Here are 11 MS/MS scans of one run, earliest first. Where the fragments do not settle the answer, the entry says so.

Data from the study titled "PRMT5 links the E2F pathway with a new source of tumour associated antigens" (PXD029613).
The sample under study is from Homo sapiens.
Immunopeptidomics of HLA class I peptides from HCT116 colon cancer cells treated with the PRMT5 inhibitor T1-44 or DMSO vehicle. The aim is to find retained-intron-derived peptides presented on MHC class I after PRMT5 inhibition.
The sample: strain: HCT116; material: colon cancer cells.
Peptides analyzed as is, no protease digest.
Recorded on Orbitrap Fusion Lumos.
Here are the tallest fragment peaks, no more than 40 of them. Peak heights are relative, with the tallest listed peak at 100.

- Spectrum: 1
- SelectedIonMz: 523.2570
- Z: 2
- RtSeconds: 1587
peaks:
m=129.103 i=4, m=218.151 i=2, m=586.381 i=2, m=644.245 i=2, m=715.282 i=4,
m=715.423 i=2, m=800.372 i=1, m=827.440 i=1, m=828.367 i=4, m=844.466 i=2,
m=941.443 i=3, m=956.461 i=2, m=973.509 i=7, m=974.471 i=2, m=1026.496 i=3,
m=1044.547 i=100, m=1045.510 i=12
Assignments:
218.151 → y2 +KA
644.245 → b5
715.282 → b6 +A
828.367 → b7 +L
956.461 → b8 +K
800.372 → a7
1045.510 → prec
Ranked matches:
1. [Gln->pyro-Glu]-QEHEHALKA [fairly confident]
Share of listed intensity explained: 17%; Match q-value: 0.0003; Observed mass: 1044.499 Da
Apparently also in the isolation window: AEEERRIAA (2+), giving y5 586.381, y6 715.423, y7 844.466, y8 973.509

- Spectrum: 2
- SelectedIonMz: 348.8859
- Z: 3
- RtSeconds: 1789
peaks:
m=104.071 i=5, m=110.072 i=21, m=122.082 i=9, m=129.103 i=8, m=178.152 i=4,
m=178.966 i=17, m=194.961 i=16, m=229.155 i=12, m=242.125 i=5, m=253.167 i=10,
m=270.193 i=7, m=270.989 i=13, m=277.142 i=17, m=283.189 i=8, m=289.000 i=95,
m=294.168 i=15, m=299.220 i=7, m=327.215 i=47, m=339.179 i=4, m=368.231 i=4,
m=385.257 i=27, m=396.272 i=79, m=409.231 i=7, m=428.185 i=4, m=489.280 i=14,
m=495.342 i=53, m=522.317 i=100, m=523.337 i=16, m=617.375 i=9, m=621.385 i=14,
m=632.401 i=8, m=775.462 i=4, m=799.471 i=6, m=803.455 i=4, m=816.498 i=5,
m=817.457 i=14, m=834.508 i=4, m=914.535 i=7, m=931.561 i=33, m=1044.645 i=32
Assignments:
229.155 → y2 +PL
522.317 → y4 +RH
621.385 → y5 +V
775.462 → y7 +PG
931.561 → y8 +R
270.193 → b2 +LR
523.337 → b5 +PGV
816.498 → b7 +RH
914.535 → y8-NH3
253.167 → b2-NH3
799.471 → b7-NH3
495.342 → a5
1044.645 → prec
110.072 → H immonium
Ranked matches:
1. LRPGVRHPL [leaning]
2. LRPGVHRPL [doubtful]
Observed mass: 1043.636 Da

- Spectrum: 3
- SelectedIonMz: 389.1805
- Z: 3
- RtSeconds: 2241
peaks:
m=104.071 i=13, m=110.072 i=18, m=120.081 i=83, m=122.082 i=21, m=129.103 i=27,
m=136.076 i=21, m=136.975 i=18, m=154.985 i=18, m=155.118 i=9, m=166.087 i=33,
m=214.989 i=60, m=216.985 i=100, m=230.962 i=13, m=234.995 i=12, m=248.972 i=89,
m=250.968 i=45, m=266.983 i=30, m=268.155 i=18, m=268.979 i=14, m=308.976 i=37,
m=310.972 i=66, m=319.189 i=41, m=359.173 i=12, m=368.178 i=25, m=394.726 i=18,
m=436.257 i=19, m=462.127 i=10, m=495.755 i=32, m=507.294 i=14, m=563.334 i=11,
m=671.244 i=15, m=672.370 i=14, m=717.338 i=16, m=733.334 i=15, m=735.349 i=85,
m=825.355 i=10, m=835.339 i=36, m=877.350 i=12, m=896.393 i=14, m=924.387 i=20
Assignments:
166.087 → y1 +F
436.257 → y4 +KAA
507.294 → y5 +A
110.072 → H immonium
120.081 → F immonium
136.076 → Y immonium
Ranked matches:
1. NEHDYAKAAF [fairly confident]
Share of listed intensity explained: 16%; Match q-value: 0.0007; Observed mass: 1164.520 Da

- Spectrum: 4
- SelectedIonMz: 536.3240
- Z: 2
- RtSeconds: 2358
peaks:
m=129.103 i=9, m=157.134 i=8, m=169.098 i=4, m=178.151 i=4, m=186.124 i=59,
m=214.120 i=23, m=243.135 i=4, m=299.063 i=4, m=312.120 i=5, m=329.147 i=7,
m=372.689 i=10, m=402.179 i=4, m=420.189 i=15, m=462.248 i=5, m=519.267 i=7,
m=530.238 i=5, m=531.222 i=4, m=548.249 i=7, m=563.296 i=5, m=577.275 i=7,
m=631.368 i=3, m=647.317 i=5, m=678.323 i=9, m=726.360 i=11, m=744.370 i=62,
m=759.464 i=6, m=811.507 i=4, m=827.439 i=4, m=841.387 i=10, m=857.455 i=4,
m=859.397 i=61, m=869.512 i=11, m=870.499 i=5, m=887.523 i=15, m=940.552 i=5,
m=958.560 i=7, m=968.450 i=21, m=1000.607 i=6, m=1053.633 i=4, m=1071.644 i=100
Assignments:
631.368 → y5
759.464 → y6 +K
887.523 → y7 +Q
1000.607 → y8 +L
811.507 → b7
940.552 → b8 +E
243.135 → y2-H2O
869.512 → y7-H2O
870.499 → y7-NH3
157.134 → a2
1071.644 → prec
Ranked matches:
1. ALQKKLEEL [fairly confident]
Share of listed intensity explained: 31%; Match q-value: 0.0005; Observed mass: 1070.633 Da
Apparently also in the isolation window: NVDPVQHTY (2+), giving b2 214.120, b3 329.147, y3 420.189, y4 548.249, y5 647.317, y6 744.370, y7 859.397

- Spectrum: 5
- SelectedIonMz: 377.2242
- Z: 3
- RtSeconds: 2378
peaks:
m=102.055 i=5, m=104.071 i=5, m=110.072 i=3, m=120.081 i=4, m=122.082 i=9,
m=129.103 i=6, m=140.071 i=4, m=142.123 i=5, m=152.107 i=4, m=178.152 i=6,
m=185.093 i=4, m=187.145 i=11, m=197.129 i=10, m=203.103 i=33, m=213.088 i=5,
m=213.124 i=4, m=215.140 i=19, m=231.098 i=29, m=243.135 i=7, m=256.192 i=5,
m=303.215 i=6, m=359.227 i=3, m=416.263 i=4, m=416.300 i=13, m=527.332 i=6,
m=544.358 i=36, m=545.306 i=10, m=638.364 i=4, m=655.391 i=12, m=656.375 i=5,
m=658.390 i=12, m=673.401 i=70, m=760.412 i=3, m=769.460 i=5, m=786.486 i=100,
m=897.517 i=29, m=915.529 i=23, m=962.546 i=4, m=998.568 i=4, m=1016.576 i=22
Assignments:
303.215 → y2 +RK
416.300 → y3 +L
544.358 → y4 +Q
673.401 → y5 +E
786.486 → y6 +L
915.529 → y7 +E
1016.576 → y8 +T
215.140 → b2 +LT
129.103 → y1-H2O
527.332 → y4-NH3
655.391 → y5-H2O
656.375 → y5-NH3
769.460 → y6-NH3
897.517 → y7-H2O
998.568 → y8-H2O
197.129 → b2-H2O
187.145 → a2
203.103 → TE-CO internal
213.088 → TE-H2O internal
231.098 → TE internal
243.135 → EL internal
102.055 → E immonium
Ranked matches:
1. LTELEQLRK [confident]
Share of listed intensity explained: 83%; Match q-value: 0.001; Observed mass: 1128.651 Da

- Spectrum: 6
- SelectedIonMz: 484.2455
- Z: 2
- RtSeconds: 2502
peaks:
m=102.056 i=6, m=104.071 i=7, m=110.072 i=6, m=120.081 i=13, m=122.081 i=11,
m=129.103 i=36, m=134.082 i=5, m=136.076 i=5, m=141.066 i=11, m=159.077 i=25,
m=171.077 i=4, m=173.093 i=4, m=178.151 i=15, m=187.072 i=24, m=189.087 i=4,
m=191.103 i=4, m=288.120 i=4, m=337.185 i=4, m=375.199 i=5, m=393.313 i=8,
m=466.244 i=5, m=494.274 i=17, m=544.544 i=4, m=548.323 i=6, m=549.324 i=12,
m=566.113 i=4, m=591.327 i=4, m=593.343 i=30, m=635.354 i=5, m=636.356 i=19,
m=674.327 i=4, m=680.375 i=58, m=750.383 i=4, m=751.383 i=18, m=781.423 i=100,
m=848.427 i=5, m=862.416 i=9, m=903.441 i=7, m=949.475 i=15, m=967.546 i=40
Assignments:
191.103 → y2 +TA
494.274 → y4 +RF
593.343 → y5 +V
680.375 → y6 +S
781.423 → y7 +T
187.072 → b2 +GE
288.120 → b3 +T
173.093 → y2-H2O
159.077 → a2
171.077 → TS-H2O internal
189.087 → TS internal
102.056 → E immonium
120.081 → F immonium
Ranked matches:
1. GETSVRFTA [confident]
Share of listed intensity explained: 52%; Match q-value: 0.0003; Observed mass: 966.476 Da

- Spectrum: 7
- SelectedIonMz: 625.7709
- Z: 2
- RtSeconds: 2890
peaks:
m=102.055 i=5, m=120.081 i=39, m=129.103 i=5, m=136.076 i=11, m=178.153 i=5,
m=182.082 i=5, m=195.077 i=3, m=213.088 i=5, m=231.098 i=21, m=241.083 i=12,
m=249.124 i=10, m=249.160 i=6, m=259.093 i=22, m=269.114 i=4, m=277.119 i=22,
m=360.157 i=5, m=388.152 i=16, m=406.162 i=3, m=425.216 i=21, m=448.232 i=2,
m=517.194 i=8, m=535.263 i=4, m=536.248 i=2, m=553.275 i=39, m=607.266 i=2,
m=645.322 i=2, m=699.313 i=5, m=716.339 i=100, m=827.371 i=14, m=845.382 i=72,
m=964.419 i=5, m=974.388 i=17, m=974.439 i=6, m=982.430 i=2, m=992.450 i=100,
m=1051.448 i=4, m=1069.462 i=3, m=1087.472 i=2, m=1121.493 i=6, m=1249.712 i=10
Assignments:
182.082 → y1 +Y
269.114 → y2 +S
425.216 → y3 +R
553.275 → y4 +Q
716.339 → y5 +Y
845.382 → y6 +E
992.450 → y7 +F
1121.493 → y8 +E
259.093 → b2 +EE
406.162 → b3 +F
982.430 → b7
1069.462 → b8 +S
535.263 → y4-H2O
536.248 → y4-NH3
699.313 → y5-NH3
827.371 → y6-H2O
974.439 → y7-H2O
241.083 → b2-H2O
388.152 → b3-H2O
517.194 → b4-H2O
964.419 → b7-H2O
1051.448 → b8-H2O
102.055 → a1
231.098 → a2
249.124 → EF-CO internal
277.119 → EF internal
448.232 → YQR internal
120.081 → F immonium
136.076 → Y immonium
Ranked matches:
1. EEFEYQRSY [confident]
Share of listed intensity explained: 90%; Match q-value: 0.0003; Observed mass: 1249.527 Da

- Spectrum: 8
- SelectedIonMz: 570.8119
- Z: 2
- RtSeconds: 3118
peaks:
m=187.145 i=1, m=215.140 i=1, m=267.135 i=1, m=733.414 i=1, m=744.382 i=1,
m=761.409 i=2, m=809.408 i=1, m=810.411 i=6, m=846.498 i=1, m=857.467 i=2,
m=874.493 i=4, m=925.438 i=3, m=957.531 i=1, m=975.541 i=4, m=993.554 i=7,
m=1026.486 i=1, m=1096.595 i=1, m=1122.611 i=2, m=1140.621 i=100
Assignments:
267.135 → y2 +TF
761.409 → b6
874.493 → b7 +L
975.541 → b8 +T
810.411 → y7-H2O
744.382 → b6-NH3
857.467 → b7-NH3
957.531 → b8-H2O
733.414 → a6
846.498 → a7
1140.621 → prec
Ranked matches:
1. RRGEYVLTF [fairly confident]
Share of listed intensity explained: 87%; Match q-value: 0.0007; Observed mass: 1139.609 Da

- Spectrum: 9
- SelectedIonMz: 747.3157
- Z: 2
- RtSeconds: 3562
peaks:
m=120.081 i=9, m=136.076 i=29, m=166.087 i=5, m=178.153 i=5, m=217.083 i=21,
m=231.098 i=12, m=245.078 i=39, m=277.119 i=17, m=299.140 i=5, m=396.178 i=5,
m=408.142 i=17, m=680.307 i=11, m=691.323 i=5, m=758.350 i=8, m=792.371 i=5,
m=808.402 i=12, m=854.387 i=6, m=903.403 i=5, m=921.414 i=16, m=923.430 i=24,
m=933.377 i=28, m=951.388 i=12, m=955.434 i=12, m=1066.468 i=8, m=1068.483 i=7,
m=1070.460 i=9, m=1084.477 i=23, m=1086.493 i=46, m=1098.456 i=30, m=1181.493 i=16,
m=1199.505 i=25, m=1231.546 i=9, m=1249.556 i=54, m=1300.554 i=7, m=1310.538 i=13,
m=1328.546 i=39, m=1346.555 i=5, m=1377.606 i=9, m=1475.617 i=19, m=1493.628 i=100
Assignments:
166.087 → y1 +F
396.178 → y3 +TE
680.307 → y5 +HF
808.402 → y6 +K
923.430 → y7 +D
1086.493 → y8 +Y
1249.556 → y9 +Y
245.078 → b2 +DE
408.142 → b3 +Y
951.388 → b7
1098.456 → b8 +F
1199.505 → b9 +T
1328.546 → b10 +E
277.119 → y2-H2O
1068.483 → y8-H2O
1231.546 → y9-H2O
933.377 → b7-H2O
1181.493 → b9-H2O
1310.538 → b10-H2O
217.083 → a2
1070.460 → a8
1300.554 → a10
1493.628 → prec
231.098 → TE internal
120.081 → F immonium
136.076 → Y immonium
Ranked matches:
1. DEYYDKHFTEF [confident]
Share of listed intensity explained: 82%; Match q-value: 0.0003; Observed mass: 1492.617 Da

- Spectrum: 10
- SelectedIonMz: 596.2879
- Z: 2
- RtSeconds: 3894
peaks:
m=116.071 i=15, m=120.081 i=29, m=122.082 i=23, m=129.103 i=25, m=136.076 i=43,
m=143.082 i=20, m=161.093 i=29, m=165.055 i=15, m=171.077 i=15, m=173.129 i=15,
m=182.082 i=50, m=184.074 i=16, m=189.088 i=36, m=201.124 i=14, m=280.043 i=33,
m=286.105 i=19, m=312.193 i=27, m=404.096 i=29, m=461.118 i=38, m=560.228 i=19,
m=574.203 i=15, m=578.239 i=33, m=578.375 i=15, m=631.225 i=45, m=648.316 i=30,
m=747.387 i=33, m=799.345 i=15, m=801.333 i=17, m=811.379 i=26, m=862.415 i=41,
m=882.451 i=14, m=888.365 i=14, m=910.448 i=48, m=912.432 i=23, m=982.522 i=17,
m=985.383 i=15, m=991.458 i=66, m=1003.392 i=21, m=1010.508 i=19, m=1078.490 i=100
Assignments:
182.082 → y1 +Y
648.316 → y4 +RFY
747.387 → y5 +V
862.415 → y6 +D
991.458 → y7 +E
1078.490 → y8 +S
201.124 → b2 +LS
1010.508 → b8
173.129 → a2
120.081 → F immonium
136.076 → Y immonium
Ranked matches:
1. LSEDVRFYY [confident]
Share of listed intensity explained: 39%; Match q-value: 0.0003; Observed mass: 1190.561 Da

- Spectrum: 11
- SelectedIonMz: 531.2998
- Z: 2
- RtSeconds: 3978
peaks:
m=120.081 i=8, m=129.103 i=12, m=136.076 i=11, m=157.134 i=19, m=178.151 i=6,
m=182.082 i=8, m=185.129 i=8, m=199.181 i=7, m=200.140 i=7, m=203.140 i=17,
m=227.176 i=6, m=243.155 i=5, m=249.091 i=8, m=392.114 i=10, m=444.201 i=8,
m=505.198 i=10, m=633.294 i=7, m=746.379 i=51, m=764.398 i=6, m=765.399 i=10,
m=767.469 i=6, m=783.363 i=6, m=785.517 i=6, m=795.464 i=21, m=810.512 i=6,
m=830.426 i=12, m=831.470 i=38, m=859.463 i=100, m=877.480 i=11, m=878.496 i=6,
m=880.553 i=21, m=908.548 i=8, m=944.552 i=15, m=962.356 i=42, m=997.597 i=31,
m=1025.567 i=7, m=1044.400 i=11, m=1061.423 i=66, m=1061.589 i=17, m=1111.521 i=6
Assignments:
203.140 → y2 +IA
785.517 → y7
392.114 → b3 +M[Oxidation]ED
505.198 → b4 +I
633.294 → b5 +K
746.379 → b6 +I
859.463 → b7 +L
185.129 → y2-H2O
795.464 → b7-CH4SO
908.548 → b8-CH4SO
249.091 → a2
831.470 → a7
1061.589 → prec
Ranked matches:
1. M[Oxidation]EDIKILIA [confident]
Share of listed intensity explained: 46%; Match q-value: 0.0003; Observed mass: 1060.585 Da